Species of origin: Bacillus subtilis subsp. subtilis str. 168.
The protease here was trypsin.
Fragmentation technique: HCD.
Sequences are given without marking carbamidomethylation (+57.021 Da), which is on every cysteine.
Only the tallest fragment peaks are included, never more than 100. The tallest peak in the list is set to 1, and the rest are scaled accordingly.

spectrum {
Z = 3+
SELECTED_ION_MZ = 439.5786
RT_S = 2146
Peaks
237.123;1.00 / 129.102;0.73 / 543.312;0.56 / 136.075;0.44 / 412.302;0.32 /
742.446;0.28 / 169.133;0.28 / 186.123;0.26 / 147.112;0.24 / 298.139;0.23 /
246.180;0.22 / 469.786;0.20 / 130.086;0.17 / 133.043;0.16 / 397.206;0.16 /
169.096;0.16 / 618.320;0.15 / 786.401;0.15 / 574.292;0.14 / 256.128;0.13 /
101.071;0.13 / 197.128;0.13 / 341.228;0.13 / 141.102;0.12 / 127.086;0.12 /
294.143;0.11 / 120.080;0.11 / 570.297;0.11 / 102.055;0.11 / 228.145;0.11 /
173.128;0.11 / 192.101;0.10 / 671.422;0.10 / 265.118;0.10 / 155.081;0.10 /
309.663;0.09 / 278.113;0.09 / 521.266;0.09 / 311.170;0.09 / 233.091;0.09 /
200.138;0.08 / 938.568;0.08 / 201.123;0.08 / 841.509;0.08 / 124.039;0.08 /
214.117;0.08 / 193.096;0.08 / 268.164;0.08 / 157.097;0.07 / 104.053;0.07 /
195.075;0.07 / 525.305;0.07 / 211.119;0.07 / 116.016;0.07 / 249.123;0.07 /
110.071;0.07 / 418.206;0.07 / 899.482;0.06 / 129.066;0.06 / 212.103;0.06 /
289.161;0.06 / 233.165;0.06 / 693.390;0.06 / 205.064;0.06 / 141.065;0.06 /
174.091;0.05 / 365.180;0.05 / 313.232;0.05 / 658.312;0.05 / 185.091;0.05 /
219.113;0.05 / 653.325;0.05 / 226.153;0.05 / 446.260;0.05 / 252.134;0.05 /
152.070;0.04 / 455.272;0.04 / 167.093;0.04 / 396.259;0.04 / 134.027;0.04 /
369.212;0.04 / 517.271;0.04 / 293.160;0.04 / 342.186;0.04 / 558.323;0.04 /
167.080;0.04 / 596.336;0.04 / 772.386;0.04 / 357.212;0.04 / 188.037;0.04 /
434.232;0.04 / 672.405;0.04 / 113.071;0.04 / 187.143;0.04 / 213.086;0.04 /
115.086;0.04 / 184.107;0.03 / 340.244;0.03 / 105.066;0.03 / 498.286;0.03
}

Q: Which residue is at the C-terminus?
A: K, lysine.

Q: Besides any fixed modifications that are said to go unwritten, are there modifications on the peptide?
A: No, nothing to report.

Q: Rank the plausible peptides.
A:
1) TYNPVAKPAEVK 0.99

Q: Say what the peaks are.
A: 147.112 is y1, 246.180 is y2, 446.260 is y4, 543.312 is y5, 742.446 is y7, 841.509 is y8, 938.568 is y9, 469.786 is y9(2+), 265.118 is b2, 129.102 is y1-H2O, 130.086 is y1-NH3, 357.212 is y3-H2O, 525.305 is y5-H2O, 237.123 is a2, 268.164 is internal PVA, 298.139 is internal PAE, 311.170 is internal NPV, 396.259 is internal PVAK, 397.206 is internal PAEV, 102.055 is immonium E, 136.075 is immonium Y